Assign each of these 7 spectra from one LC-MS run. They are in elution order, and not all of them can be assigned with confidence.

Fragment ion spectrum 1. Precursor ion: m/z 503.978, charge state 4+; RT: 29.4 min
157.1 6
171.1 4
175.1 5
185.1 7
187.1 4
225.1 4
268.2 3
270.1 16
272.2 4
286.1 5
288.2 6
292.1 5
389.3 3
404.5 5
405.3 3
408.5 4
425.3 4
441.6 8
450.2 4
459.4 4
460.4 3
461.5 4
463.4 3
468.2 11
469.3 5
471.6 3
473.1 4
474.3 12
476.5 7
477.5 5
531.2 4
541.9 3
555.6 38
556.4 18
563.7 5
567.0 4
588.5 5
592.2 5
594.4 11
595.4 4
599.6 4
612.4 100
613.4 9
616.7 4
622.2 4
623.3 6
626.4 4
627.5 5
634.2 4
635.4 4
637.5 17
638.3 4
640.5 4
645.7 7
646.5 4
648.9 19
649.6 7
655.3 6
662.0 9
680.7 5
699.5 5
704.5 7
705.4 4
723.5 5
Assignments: no ion series assigned
Peptide call: unknown
Neutral mass: 2011.883 Da

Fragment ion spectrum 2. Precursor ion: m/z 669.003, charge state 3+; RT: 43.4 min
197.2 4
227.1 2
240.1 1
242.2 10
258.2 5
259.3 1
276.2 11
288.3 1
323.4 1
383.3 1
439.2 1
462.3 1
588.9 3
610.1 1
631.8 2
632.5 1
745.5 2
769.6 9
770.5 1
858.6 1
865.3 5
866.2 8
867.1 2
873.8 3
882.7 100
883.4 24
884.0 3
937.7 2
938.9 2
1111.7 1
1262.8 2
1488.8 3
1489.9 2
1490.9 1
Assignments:
276.2 → y2
769.6 → y13++
882.7 → y15++
588.9 → y15+++
242.2 → b2
865.3 → b15++
258.2 → y2-H2O
Peptide call: LKPEPDTLC[Propionamide]AEFKADEK
Confidence: uncertain, 40%
Neutral mass: 2003.987 Da

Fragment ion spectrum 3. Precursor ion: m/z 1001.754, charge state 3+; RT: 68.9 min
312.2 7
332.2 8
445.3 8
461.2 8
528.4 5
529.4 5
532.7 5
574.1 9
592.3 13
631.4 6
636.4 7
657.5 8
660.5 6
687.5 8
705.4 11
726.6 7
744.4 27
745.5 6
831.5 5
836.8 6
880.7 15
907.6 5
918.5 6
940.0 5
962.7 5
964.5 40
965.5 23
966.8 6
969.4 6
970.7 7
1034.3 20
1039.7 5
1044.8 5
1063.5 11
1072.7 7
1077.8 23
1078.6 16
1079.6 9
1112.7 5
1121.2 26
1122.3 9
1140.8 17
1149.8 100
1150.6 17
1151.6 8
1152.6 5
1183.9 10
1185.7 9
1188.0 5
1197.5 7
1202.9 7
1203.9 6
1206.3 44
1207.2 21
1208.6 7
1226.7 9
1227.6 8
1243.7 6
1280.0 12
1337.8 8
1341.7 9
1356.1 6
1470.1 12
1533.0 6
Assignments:
528.4 → y4
657.5 → y5
744.4 → y6
907.6 → y7
964.5 → y8
1063.5 → y9
1226.7 → y10
1341.7 → y11
836.8 → y14++
880.7 → y15++
1034.3 → y18++
1077.8 → y19++
1149.8 → y21++
1206.3 → y22++
445.3 → b4
592.3 → b5
705.4 → b6
1243.7 → b12
970.7 → b18++
1208.6 → y10-H2O
1140.8 → y21-H2O++
687.5 → b6-H2O
918.5 → b9-H2O
1121.2 → y20++ or b21-H2O++
1280.0 → y23++ or b24-H2O++
745.5 → y6 iso1
965.5 → y8 iso1
1227.6 → y10 iso1
Peptide call: LSEDFLGSSSGYSSEDDYVGYSETDHR at M+1
Confidence: secure, 99%
Neutral mass: 3002.240 Da (M+1 peak)

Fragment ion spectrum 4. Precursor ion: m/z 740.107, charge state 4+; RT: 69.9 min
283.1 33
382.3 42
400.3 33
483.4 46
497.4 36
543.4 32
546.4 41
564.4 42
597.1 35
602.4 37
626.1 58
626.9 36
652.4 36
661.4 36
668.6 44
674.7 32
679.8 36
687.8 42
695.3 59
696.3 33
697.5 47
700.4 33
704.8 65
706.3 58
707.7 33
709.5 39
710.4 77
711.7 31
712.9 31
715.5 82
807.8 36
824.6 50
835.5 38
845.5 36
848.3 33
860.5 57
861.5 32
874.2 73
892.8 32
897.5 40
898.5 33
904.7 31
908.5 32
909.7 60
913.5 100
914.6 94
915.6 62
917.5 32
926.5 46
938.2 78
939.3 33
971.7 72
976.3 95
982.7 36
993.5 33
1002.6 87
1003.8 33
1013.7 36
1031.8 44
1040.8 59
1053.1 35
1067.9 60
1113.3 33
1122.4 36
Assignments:
661.4 → y6
824.6 → y7
874.2 → y15++
976.3 → y17++
1040.8 → y18++
1122.4 → y19++
400.3 → b4
602.4 → b6
715.5 → b7
706.3 → b13++
Peptide call: GDKVMAIYEGFTVQNEANKYQLSVSK + a calcium ion in place of two protons (+37.947 Da) (site open)
Confidence: probable, 90%
Neutral mass: 2956.399 Da

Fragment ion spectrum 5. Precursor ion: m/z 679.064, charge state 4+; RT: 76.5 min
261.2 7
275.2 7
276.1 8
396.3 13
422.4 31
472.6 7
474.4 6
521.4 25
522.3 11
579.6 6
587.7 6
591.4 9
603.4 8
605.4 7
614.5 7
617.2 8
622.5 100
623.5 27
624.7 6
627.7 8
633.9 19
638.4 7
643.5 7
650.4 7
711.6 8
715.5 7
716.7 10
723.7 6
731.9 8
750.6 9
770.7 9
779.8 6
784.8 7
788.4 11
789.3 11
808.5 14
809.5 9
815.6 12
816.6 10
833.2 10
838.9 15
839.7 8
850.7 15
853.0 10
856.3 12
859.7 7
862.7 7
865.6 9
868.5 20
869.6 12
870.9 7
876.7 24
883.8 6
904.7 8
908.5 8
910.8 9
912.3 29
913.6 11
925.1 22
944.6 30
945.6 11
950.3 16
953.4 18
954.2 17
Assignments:
275.2 → y2
422.4 → y3
521.4 → y4
261.2 → y4++
622.5 → y5
808.5 → y6
865.6 → y7
788.4 → y14++
603.4 → b5
815.6 → b7
925.1 → b16++
953.4 → b17++
944.6 → b17-H2O++
522.3 → y4 iso1
623.5 → y5 iso1
809.5 → y6 iso1
Peptide call: AKQQFLVYC[Carbamidomethyl]EIDGSGNGWTVFQK plus a calcium ion in place of two protons (+37.947 Da), site not determined
Confidence: probable, 90%
Neutral mass: 2712.227 Da

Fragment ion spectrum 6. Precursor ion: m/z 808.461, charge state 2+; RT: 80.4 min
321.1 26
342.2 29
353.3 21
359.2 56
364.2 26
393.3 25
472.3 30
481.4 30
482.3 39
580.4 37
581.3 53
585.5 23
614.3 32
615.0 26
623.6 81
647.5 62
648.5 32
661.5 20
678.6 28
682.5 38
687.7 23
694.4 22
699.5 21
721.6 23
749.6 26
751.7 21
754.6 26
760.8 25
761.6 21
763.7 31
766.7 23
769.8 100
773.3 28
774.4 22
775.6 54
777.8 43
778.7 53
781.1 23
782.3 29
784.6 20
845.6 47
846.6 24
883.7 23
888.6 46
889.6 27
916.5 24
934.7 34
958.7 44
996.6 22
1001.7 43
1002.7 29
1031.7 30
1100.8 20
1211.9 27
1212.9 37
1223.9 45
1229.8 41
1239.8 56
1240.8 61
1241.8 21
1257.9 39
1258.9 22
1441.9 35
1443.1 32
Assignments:
359.2 → y3
472.3 → y4
585.5 → y5
699.5 → y6
883.7 → y8
996.6 → y9
1223.9 → y11
393.3 → b3
1031.7 → b9
1257.9 → b11
1441.9 → b13
342.2 → y3-NH3
1239.8 → b11-H2O
1258.9 → b11 iso1
1443.1 → b13 iso1
Peptide call: QLEQVIAINLLPSR with a sodium ion in place of a proton (+21.982 Da); the site is not settled
Confidence: probable, 90%
Neutral mass: 1614.907 Da

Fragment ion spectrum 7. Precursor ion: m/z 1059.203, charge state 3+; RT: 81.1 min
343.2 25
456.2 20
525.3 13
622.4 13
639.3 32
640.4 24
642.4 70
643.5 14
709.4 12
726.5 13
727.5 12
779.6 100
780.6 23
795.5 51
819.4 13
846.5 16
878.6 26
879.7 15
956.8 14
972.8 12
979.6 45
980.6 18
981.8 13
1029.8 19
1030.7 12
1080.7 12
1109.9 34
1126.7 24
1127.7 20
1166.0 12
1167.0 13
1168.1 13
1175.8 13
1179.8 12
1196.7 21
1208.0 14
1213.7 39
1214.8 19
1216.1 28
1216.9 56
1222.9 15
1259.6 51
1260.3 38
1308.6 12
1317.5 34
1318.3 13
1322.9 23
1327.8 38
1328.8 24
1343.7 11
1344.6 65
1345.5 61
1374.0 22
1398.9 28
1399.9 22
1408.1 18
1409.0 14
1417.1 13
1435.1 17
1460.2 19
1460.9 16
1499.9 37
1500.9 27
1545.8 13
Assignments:
343.2 → y3
642.4 → y5
779.6 → y6
878.6 → y7
979.6 → y8
1126.7 → y9
1327.8 → y11
1398.9 → y12
1499.9 → y13
1216.1 → y22++
1259.6 → y23++
1317.5 → y24++
1374.0 → y25++
1460.2 → y27++
1417.1 → b26++
525.3 → b5-NH3
726.5 → b7-H2O
1080.7 → b11-H2O
1343.7 → b13-NH3
972.8 → b19-H2O++ or y17-H2O++
1196.7 → b12-NH3 or y10-NH3
1213.7 → y10 or b12
643.5 → y5 iso1
780.6 → y6 iso1
879.7 → y7 iso1
980.6 → y8 iso1
1127.7 → y9 iso1
1328.8 → y11 iso1
1399.9 → y12 iso1
Peptide call: QKTALDSPSGIDFSDITANSFTVHWIAPR at M+1
Confidence: probable, 90%
Other contenders: QKTALDSPSGIDFSDITAN[Deamidated]SFTVHWIAPR (outside chance, 10%)
Either deamidation, or the instrument picked a heavier isotope.
Neutral mass: 3174.587 Da (M+1 peak)

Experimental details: This one is from Ovis aries. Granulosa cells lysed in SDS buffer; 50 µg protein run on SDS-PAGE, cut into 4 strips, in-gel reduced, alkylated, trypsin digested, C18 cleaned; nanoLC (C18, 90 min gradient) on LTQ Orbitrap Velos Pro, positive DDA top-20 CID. Experimental condition: strain: Ile-de-France; material: granulosa cells from preovulatory follicles; fraction: gel band 1. Digested with trypsin. The mass spectrometer used for acquisition was LTQ Orbitrap Velos. Fragment masses are of low resolution, good to about 0.5 m/z.